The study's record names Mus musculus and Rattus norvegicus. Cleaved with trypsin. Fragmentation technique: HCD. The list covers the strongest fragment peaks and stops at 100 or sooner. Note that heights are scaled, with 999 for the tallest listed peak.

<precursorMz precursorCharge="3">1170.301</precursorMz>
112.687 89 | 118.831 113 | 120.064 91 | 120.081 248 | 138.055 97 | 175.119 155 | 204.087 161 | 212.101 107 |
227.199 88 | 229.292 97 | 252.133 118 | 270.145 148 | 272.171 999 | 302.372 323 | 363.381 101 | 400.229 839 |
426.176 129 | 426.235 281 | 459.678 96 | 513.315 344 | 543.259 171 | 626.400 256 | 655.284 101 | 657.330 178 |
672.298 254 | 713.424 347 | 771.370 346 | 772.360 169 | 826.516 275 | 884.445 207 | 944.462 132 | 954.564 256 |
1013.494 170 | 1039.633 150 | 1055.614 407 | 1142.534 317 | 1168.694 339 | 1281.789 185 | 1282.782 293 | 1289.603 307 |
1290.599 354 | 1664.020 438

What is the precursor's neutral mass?
3507.881 Da = 3 × (m/z − 1.00728).

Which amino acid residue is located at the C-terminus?
Arginine, R.

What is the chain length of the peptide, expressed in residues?
31 residues long.

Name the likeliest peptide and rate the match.
NPTMVEVLEEFPSIQMPATLLLTQLSLLQPR (confidence 0.99)

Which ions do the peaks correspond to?
120.081 imm. F | 175.119 y1 | 212.101 b2 | 252.133 int(PAT-H2O) | 270.145 int(PAT) | 272.171 y2 | 400.229 y3 | 426.176 b4-H2O | 426.235 int(PSIQ) | 513.315 y4 | 543.259 b5 | 626.400 y5 | 655.284 b6-NH3 | 657.330 int(PTMVEV) | 672.298 b6 | 713.424 y6 | 771.370 b7 | 826.516 y7 | 884.445 b8 | 954.564 y8 | 1013.494 b9 | 1055.614 y9 | 1142.534 b10 | 1168.694 y10 | 1281.789 y11 | 1289.603 b11 | 1290.599 b11 isotope | 1664.020 y15

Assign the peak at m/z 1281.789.
mz=1281.789; ion=y11; description=the last 11 residues (LLTQLSLLQPR), charge 1+

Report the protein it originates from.
Nitric oxide synthase 1 (Nos1, Q9Z0J4, Mus musculus), residues 1143 to 1173; it is shared, with other genes numbering 2.

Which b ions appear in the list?
b2, b5, b6, b7, b8, b9, b10 and b11.